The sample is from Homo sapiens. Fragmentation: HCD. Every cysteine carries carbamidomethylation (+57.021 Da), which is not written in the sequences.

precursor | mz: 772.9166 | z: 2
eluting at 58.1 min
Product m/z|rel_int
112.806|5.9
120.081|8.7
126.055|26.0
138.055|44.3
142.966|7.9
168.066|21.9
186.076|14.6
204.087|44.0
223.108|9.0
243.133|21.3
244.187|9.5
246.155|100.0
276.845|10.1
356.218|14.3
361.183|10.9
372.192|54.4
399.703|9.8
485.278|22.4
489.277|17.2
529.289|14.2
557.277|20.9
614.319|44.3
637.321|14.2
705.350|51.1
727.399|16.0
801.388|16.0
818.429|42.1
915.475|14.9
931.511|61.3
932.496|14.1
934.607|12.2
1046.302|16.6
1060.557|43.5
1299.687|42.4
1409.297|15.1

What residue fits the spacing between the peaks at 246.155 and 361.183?
Between the peaks lies a gap of 115.028, matching aspartate (D), for which the residue mass is 115.027.

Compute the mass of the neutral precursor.
Using (m/z − 1.00728) × 2, the mass is 1543.819 Da.

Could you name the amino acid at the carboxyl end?
R, that is, arginine.

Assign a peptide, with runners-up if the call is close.
[Gln->pyro-Glu]-QFLLELLTDKDAR
Confidence: secure, 99%
Other contenders: n/a

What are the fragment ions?
y2 (246.155); y8 (931.511); b3 (372.192); y6 (705.350); b5 (614.319); y9 (1060.557); b11 (1299.687); y7 (818.429); b4 (485.278); internal-LE (243.133); y4 (489.277); b6 (727.399); internal-LLE (356.218); y3 (361.183); imm. F (120.081)

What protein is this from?
GA-binding protein alpha chain (GABPA, Q06546), residues 324 to 336.

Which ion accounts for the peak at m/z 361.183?
That's y3 at m/z 361.183, in other words the last 3 residues (DAR), charge 1+.

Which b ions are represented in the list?
b3, b4, b5, b6 and b11.

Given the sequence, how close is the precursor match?
Error -3.9 ppm vs. calculated m/z 772.9196.